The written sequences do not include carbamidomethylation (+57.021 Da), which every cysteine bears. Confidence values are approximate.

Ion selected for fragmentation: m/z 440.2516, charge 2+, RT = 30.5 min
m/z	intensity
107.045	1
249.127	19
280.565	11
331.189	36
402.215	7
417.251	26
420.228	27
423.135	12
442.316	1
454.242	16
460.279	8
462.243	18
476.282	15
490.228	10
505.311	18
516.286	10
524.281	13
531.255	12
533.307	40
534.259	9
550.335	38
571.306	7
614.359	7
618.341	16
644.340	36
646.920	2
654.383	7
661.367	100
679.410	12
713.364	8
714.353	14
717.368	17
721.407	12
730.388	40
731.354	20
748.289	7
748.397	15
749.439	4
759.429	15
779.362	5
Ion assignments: y4 at 460.279 | b4 at 420.228 | b5 at 533.307 | b6 at 661.367 | b6++ at 331.189 | b7 at 748.397 | y6-NH3 at 571.306 | b4-H2O at 402.215 | b5-NH3 at 516.286 | b6-NH3 at 644.340 | b7-H2O at 730.388 | a5 at 505.311
Leading candidate: KYAGLQSL
P(correct): 0.85
Competing matches: none found
Chemical formula: C40H66N10O12
Calculated mass: 878.4862 Da
Bond coverage: 4 of 7
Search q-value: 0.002
Neutral mass: 878.489 Da
Stretches of unproven order: K1-G4

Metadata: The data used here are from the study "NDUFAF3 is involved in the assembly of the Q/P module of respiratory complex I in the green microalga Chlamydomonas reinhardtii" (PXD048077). This one is from Chlamydomonas reinhardtii. Conditions of this sample: material: purified mitochondria; extract: immunoprecipitation eluate. Protease for the digest: trypsin. The experiment used Q Exactive as its mass spectrometer.